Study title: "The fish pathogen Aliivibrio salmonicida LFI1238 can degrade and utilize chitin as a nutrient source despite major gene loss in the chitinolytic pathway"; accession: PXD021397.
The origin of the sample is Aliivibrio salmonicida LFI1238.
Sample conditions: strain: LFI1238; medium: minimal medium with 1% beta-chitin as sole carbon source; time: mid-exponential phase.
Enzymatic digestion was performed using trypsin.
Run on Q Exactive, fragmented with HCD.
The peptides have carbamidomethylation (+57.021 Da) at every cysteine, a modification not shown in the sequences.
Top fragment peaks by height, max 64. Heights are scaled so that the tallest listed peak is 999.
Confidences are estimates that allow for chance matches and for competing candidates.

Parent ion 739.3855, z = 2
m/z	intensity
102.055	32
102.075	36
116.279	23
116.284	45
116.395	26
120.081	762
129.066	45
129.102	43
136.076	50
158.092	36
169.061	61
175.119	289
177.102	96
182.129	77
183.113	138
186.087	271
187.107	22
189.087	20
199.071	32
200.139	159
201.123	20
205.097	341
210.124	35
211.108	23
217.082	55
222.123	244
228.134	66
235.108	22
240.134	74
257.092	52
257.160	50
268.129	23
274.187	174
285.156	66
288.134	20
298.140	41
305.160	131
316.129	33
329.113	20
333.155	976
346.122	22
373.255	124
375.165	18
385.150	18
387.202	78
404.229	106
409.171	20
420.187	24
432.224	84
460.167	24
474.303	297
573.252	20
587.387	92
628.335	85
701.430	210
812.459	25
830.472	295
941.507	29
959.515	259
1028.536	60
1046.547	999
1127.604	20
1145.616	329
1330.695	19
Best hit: FGQVSEENITVVR, 99%
Formula: C64H104N18O22; Monoisotopic mass: 1476.7573 Da; Precursor mass error: -0.5 ppm; Matched intensity: 86%; Cleavages seen: 12 of 12; Source protein: 6,7-dimethyl-8-ribityllumazine synthase (ribH, B6EI99); Location: 41-53; Precursor neutral mass: 1476.756 Da; Order not fixed by the main ion series: none
Marked peaks:
175.119,y1
274.187,y2
373.255,y3
474.303,y4
587.387,y5
701.430,y6
830.472,y7
959.515,y8
1046.547,y9
1145.616,y10
1330.695,y12
205.097,b2
333.155,b3
432.224,b4
158.092,y1-NH3
257.160,y2-NH3
812.459,y7-H2O
941.507,y8-H2O
1028.536,y9-H2O
1127.604,y10-H2O
628.335,y11-H2O^2
316.129,b3-NH3
177.102,a2
305.160,a3
404.229,a4
183.113,TV-H2O internal
186.087,GQ internal
187.107,VS internal
189.087,SE-CO internal
199.071,SE-H2O internal
200.139,QV-CO internal
201.123,TV internal
217.082,SE internal
228.134,QV internal
285.156,GQV internal
346.122,SEE internal
460.167,SEEN internal
102.055,E immonium
120.081,F immonium